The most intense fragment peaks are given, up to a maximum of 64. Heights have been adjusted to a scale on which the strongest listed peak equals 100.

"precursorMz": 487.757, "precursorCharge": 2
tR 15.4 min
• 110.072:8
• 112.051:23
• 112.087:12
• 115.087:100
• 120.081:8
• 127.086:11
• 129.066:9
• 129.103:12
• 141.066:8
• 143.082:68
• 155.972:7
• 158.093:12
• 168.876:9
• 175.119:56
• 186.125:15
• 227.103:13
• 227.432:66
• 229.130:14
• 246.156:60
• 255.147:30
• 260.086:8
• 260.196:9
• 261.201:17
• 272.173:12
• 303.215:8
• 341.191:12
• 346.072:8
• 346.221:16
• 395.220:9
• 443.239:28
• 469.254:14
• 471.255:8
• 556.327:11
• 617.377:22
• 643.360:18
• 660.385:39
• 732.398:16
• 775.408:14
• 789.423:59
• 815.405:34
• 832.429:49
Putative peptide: AAGDSNLK(carb)R, probability 85%
Modified residues: carbamylation on K8
Monoisotopic mass: 973.4941 Da
Explained intensity: 50%
Bonds covered: 5 of 8
Taxon: Homo sapiens
Precursor neutral mass: 973.499 Da
Residues the ladder does not order: S5-L7
Annotated peaks:
• 110.072:8 unknown
• 112.051:23 unknown
• 112.087:12 immonium R-17
• 115.087:100 a2
• 120.081:8 unknown
• 127.086:11 unknown
• 129.066:9 AG internal
• 129.103:12 unknown
• 141.066:8 unknown
• 143.082:68 b2
• 155.972:7 unknown
• 158.093:12 y1-17
• 168.876:9 unknown
• 175.119:56 y1
• 186.125:15 unknown
• 227.103:13 unknown
• 227.432:66 unknown
• 229.130:14 unknown
• 246.156:60 unknown
• 255.147:30 unknown
• 260.086:8 GDS internal
• 260.196:9 unknown
• 261.201:17 unknown
• 272.173:12 unknown
• 303.215:8 unknown
• 341.191:12 unknown
• 346.072:8 unknown
• 346.221:16 y2
• 395.220:9 unknown
• 443.239:28 y8-18^2+
• 469.254:14 unknown
• 471.255:8 unknown
• 556.327:11 y4-17
• 617.377:22 unknown
• 643.360:18 y5-17
• 660.385:39 y5
• 732.398:16 unknown
• 775.408:14 y6
• 789.423:59 unknown
• 815.405:34 y7-17
• 832.429:49 y7

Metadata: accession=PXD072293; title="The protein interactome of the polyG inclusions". Derived from Homo sapiens. The study identifies proteins associated with polyG intranuclear inclusions, relevant to neuronal intranuclear inclusion disease. HEK293T cells expressing nuclear-localized polyG–EGFP were lysed and the inclusions were purified by differential centrifugation and high-salt and sarcosyl washes, then analysed by proteomics. HEK293T nuclei treated with DNase/RNase, washed with 2 M NaCl and 4% sarcosyl, ultracentrifuged to an insoluble inclusion fraction; trypsin digestion; label-free LC-MS/MS. Protein cleavage by trypsin. Instrument: timsTOF Pro; fragmentation: HCD.